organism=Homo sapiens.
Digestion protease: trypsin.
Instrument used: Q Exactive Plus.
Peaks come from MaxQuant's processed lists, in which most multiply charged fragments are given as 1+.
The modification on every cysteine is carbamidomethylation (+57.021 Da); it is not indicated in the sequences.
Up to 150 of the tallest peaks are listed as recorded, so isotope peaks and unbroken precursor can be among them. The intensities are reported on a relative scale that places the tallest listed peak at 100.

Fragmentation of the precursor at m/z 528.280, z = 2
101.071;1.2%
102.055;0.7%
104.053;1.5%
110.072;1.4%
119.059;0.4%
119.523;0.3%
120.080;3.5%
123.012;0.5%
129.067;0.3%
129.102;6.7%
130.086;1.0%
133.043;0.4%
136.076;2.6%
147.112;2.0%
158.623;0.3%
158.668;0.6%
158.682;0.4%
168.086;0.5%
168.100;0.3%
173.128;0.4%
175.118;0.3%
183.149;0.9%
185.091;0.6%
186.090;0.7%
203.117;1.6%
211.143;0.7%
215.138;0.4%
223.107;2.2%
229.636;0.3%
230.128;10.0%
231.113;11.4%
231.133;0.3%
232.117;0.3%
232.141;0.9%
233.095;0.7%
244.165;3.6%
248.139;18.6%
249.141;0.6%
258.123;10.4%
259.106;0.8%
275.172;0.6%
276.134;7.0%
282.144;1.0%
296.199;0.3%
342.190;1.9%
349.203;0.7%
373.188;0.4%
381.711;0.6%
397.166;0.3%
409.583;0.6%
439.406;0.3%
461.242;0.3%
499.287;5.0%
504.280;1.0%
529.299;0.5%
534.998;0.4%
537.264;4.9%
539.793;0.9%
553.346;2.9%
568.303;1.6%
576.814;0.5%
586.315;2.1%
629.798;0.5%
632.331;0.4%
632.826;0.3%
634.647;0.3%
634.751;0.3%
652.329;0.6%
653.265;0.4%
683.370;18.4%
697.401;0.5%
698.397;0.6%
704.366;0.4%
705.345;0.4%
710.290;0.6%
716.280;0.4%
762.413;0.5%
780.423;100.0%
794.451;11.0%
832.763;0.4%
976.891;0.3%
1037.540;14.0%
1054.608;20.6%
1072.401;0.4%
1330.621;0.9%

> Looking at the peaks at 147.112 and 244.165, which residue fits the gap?
The gap amounts to 97.053; the matching residue is proline (P) at residue mass 97.053.

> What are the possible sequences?
QFPPSPSAPK (near certain)

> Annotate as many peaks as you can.
  101.071 a1+
  120.080 imm(F)
  129.102 y1-H2O+
  130.086 y1-NH3+
  147.112 y1+
  185.091 internal-PS
  244.165 y2+
  248.139 a2+
  249.141 a2+ isotope
  258.123 b2-H2O+
  259.106 b2-NH3+
  276.134 b2+
  282.144 internal-PPS
  342.190 y7++
  373.188 b3+
  381.711 y8-H2O++
  499.287 y5+
  537.264 internal-PPSPSA
  568.303 y6-H2O+
  586.315 y6+
  683.370 y7+
  762.413 y8-H2O+
  780.423 y8+